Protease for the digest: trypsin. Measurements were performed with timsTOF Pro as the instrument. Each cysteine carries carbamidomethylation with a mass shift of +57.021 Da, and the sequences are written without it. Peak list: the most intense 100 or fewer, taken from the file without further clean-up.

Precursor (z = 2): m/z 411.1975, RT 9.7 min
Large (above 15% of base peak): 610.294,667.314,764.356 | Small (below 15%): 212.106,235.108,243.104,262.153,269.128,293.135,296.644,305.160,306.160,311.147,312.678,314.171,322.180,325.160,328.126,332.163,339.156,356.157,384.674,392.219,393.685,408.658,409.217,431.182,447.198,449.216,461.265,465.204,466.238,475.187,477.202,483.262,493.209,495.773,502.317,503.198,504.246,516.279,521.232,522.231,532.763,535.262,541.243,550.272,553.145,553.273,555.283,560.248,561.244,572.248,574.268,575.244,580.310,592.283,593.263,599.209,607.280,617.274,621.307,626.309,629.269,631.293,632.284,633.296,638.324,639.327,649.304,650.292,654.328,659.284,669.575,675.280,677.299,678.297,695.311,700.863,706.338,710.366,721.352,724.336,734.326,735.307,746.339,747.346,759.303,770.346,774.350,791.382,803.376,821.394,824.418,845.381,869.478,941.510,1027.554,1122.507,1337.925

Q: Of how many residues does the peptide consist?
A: It contains 9 residues.

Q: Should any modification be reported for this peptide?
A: No, nothing to report.

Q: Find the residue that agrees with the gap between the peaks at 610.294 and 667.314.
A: The peaks are 57.020 apart, matching glycine (G) with residue mass 57.021.

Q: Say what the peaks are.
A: b(3) at 212.11, SF internal at 235.11, b(4) at 269.13, y(6)-18(2+) at 296.64, y(2)-17 at 305.16, y(2)-17+i at 306.16, y(2) at 322.18, y(7)-18(2+) at 325.16, b(5) at 356.16, y(3) at 409.22, y(4)-17 at 449.22, y(4) at 466.24, y(5)-18 at 535.26, y(5) at 553.27, y(6)-18 at 592.28, y(6)-17 at 593.26, y(6) at 610.29, b(8)-18 at 629.27, y(7)-18 at 649.30, y(7)-17 at 650.29, y(7) at 667.31, y(8) at 764.36

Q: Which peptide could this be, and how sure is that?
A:
  GPGGSGSFR (confidence 99%)

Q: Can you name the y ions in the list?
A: y2, y3, y4, y5, y6, y7 and y8.

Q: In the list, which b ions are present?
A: b3, b4 and b5.

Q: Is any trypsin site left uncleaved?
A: No missed cleavages.